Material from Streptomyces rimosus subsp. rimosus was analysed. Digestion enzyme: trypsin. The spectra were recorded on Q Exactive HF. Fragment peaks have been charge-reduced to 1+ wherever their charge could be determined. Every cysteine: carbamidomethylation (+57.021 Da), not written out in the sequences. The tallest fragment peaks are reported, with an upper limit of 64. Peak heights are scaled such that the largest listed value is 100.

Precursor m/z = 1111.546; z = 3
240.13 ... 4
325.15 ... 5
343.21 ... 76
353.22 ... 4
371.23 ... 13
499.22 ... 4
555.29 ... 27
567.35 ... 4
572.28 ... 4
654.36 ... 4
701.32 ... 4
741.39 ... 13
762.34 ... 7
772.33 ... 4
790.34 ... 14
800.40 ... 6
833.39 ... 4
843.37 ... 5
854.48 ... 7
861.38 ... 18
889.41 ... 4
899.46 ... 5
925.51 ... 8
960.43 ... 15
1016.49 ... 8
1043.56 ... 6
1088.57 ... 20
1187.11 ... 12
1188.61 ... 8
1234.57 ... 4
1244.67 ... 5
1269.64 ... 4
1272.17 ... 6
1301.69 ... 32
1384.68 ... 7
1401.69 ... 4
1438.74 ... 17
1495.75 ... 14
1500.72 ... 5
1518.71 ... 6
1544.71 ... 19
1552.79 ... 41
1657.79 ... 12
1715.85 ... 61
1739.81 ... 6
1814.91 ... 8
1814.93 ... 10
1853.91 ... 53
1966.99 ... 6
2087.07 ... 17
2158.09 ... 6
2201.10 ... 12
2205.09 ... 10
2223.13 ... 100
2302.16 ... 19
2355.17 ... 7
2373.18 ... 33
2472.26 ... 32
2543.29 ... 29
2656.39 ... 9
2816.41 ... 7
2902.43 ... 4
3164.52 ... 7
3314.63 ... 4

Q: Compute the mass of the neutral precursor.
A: 3331.616 Da, the result of (m/z minus 1.00728) times 3.

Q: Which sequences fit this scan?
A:
* APSSSSCLAVATDGTLVYGGHGGVYALSVPDPAR (99%)

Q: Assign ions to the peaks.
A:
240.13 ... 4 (unknown)
325.15 ... 5 (b4-H2O)
343.21 ... 76 (y3)
353.22 ... 4 (unknown)
371.23 ... 13 (int. GTLV)
499.22 ... 4 (b6-H2O)
555.29 ... 27 (y5)
567.35 ... 4 (unknown)
572.28 ... 4 (unknown)
654.36 ... 4 (y6)
701.32 ... 4 (unknown)
741.39 ... 13 (y7)
762.34 ... 7 (a8)
772.33 ... 4 (b8-H2O)
790.34 ... 14 (b8)
800.40 ... 6 (unknown)
833.39 ... 4 (unknown)
843.37 ... 5 (b9-H2O)
854.48 ... 7 (y8)
861.38 ... 18 (b9)
889.41 ... 4 (unknown)
899.46 ... 5 (y18-NH3++)
925.51 ... 8 (y9)
960.43 ... 15 (b10)
1016.49 ... 8 (b21++)
1043.56 ... 6 (y21++)
1088.57 ... 20 (y10)
1187.11 ... 12 (y24++)
1188.61 ... 8 (unknown)
1234.57 ... 4 (unknown)
1244.67 ... 5 (y12)
1269.64 ... 4 (unknown)
1272.17 ... 6 (unknown)
1301.69 ... 32 (y13)
1384.68 ... 7 (unknown)
1401.69 ... 4 (unknown)
1438.74 ... 17 (y14)
1495.75 ... 14 (y15)
1500.72 ... 5 (b16-H2O)
1518.71 ... 6 (b16)
1544.71 ... 19 (unknown)
1552.79 ... 41 (y16)
1657.79 ... 12 (unknown)
1715.85 ... 61 (y17)
1739.81 ... 6 (unknown)
1814.91 ... 8 (unknown)
1814.93 ... 10 (y18)
1853.91 ... 53 (unknown)
1966.99 ... 6 (unknown)
2087.07 ... 17 (unknown)
2158.09 ... 6 (unknown)
2201.10 ... 12 (y22)
2205.09 ... 10 (unknown)
2223.13 ... 100 (unknown)
2302.16 ... 19 (y23)
2355.17 ... 7 (y24-H2O)
2373.18 ... 33 (y24)
2472.26 ... 32 (y25)
2543.29 ... 29 (y26)
2656.39 ... 9 (y27)
2816.41 ... 7 (y28)
2902.43 ... 4 (unknown)
3164.52 ... 7 (y32)
3314.63 ... 4 (unknown)

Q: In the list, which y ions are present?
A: y3, y5, y6, y7, y8, y9, y10, y12, y13, y14, y15, y16, y17, y18, y21, y22, y23, y24, y25, y26, y27, y28 and y32.

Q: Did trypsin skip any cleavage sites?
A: Zero missed sites.